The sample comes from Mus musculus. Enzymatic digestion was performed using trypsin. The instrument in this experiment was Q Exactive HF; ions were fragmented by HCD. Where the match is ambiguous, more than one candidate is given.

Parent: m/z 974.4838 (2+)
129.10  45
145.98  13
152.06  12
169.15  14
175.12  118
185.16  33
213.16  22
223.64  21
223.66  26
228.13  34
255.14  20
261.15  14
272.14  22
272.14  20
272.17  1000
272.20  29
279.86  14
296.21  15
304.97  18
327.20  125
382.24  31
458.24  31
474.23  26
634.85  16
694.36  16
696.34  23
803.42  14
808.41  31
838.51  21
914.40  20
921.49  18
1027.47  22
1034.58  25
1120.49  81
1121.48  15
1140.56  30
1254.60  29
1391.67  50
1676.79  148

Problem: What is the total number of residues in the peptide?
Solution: 17 amino acid residues.

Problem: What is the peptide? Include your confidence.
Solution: VINMVHNLLSTHDSDPR, probability 99%

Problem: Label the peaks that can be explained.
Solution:
175.12	y1
272.17	y2
474.23	y4
914.40	y8
1027.47	y9
1140.56	y10
1254.60	y11
1391.67	y12
696.34	y12^2+
213.16	b2
327.20	b3
458.24	b4
694.36	b6
808.41	b7
921.49	b8
1034.58	b9
1676.79	b15
255.14	y2-NH3
185.16	a2
228.13	IN internal

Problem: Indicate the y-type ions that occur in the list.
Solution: y1, y2, y4, y8, y9, y10, y11 and y12.